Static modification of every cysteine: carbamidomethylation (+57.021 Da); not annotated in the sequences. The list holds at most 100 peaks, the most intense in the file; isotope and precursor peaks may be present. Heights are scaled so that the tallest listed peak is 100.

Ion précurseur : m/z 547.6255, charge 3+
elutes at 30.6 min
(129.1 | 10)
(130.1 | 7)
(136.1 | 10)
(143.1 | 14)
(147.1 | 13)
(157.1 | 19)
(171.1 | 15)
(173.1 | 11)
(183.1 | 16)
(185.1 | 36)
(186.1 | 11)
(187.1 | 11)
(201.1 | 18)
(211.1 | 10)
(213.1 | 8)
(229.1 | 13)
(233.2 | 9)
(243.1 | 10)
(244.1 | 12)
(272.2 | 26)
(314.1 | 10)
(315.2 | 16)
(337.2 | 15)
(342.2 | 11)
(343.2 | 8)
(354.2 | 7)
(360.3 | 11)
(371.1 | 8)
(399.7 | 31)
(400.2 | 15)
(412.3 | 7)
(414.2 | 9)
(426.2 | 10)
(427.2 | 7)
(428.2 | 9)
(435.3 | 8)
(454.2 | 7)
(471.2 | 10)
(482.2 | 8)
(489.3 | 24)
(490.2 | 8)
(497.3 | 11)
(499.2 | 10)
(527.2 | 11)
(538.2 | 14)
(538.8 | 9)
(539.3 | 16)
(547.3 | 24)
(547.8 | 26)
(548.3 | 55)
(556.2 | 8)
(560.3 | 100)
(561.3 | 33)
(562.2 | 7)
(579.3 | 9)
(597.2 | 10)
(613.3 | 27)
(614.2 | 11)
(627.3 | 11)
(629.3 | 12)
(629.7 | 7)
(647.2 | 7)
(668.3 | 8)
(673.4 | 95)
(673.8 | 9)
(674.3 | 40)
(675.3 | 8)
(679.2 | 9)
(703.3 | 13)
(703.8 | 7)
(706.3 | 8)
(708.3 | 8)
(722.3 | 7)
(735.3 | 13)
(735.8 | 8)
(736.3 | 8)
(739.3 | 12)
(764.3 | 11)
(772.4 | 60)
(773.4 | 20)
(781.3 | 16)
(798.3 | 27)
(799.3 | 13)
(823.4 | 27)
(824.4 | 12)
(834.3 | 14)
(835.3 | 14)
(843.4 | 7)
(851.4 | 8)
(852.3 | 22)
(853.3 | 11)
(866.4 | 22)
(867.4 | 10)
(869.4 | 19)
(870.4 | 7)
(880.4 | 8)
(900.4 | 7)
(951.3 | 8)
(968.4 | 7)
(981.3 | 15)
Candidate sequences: no confident match
Observed mass: 1639.855 Da

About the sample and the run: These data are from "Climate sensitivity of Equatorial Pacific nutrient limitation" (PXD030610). Conditions of this sample: organism: marine plankton community; material: filtered near-surface seawater particles. Protein cleavage by trypsin. Instrument: Orbitrap Fusion. Fragments were measured at unit resolution, so match them within 0.5 m/z.